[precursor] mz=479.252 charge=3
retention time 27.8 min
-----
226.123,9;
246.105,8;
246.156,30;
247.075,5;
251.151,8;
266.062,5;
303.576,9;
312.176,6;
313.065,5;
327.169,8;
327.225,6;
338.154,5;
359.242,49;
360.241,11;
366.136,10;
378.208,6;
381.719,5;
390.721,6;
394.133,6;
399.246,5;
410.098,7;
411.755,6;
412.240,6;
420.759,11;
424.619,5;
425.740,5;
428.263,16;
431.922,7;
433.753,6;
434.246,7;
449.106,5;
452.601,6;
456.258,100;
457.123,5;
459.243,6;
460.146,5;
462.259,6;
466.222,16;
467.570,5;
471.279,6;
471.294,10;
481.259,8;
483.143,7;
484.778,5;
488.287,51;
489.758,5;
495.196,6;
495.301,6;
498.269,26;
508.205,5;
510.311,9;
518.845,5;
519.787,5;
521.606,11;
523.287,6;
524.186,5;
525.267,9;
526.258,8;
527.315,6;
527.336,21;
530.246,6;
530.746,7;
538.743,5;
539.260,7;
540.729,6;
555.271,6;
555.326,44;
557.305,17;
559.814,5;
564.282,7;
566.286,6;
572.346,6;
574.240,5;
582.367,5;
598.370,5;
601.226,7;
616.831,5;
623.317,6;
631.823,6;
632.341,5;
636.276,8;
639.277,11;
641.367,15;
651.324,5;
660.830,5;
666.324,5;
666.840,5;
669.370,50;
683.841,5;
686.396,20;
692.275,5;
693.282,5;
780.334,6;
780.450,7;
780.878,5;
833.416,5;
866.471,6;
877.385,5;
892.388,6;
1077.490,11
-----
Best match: RGLEVNKC[Trioxidation]EIAR, probability 90%
Molecular formula: C57H102N20O21S | Backbone bonds with an ion: 8 of 11 | Source protein: Coronin-1A (CORO1A, P31146) | Location: 325-336 | Taxon: Homo sapiens | Measured neutral mass: 1434.734 Da
Peaks accounted for:
* 246.156 = y2
* 359.242 = y3
* 390.721 = b7-NH3(2+)
* 428.263 = a4
* 456.258 = b4
* 466.222 = b8-NH3(2+)
* 488.287 = y4
* 530.246 = b9-H2O(2+)
* 530.746 = b9-NH3(2+)
* 539.260 = b9(2+)
* 555.271 = y9(2+)
* 555.326 = b5
* 639.277 = y5
* 669.370 = b6
* 780.450 = b7-NH3
* 1077.490 = b9

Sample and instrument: Source species: Homo sapiens. Sample conditions: material: cerebral cortex; clinical group: chronic traumatic encephalopathy; extract: sarkosyl-insoluble fraction. Protein cleavage by trypsin. Instrument of acquisition: timsTOF Pro.